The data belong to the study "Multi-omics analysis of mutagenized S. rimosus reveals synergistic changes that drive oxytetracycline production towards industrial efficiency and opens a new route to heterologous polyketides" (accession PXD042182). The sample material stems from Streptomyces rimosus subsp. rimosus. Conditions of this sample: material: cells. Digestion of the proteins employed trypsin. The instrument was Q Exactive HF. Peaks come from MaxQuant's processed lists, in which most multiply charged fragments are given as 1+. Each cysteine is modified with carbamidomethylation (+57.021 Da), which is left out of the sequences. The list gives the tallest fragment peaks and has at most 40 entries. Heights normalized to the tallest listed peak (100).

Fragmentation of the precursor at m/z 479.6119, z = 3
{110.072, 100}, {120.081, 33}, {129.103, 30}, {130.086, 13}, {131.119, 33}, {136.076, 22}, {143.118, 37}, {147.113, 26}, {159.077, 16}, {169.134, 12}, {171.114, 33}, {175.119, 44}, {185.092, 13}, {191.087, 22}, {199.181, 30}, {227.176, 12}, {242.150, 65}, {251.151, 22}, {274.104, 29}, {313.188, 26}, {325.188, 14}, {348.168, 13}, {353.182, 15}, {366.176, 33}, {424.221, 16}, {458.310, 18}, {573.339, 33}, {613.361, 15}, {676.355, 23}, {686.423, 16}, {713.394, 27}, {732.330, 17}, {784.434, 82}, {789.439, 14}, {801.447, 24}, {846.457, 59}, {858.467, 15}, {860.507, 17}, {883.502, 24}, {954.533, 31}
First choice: IQAGIAVAASHALSK [secure, 99%]
PTMs: none
Elemental formula: C63H109N19O19
Theoretical neutral mass: 1435.8147 Da
Intensity explained: 39%
Backbone bonds with an ion: 7 of 14
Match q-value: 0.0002
Ions assigned: 110.072 -> immonium H | 129.103 -> y1-H2O | 130.086 -> y1-NH3 | 147.113 -> y1 | 242.150 -> b2 | 313.188 -> b3 | 353.182 -> b4-NH3 | 713.394 -> y7 | 784.434 -> y8 | 883.502 -> y9 | 954.533 -> y10